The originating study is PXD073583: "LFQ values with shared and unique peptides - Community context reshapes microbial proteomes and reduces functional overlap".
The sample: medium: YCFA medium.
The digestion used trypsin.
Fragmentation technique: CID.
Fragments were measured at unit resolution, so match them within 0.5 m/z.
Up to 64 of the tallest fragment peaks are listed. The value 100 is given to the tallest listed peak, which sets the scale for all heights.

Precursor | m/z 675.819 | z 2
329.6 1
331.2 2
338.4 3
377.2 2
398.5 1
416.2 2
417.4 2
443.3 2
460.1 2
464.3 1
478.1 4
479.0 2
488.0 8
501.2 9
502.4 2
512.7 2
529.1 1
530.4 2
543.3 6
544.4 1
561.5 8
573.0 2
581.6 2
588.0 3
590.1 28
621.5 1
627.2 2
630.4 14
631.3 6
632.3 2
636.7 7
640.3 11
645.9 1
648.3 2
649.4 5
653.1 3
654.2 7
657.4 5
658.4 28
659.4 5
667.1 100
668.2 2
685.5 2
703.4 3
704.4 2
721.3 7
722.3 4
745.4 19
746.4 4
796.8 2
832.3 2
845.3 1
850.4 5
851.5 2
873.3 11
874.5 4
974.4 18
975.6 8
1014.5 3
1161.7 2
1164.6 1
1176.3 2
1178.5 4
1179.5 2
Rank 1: ATGFTKDEYYR (0.99)
PTMs: none; Calculated mass: 1349.6252 Da; Matched intensity: 68%; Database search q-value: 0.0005; Protein match: non-reducing end alpha-L-arabinofuranosidase (SAMN02745229_01022, A0A1M5WEP8); Species: Butyrivibrio fibrisolvens; Neutral mass: 1349.623 Da; Order not shown by the fragments: Y9-R11
Assigned peaks: 501.2 -> y_3, 630.4 -> y_4, 745.4 -> y_5, 873.3 -> y_6, 974.4 -> y_7, 561.5 -> y_8++, 1178.5 -> y_9, 590.1 -> y_9++, 640.3 -> y_10++, 478.1 -> b_5, 721.3 -> b_7, 850.4 -> b_8, 703.4 -> b_7-H2O, 667.1 -> p-H2O++, 502.4 -> y_3 13C, 631.3 -> y_4 13C, 704.4 -> b_7-H2O 13C, 722.3 -> b_7 13C, 746.4 -> y_5 13C, 851.5 -> b_8 13C, 874.5 -> y_6 13C, 975.6 -> y_7 13C, 1179.5 -> y_9 13C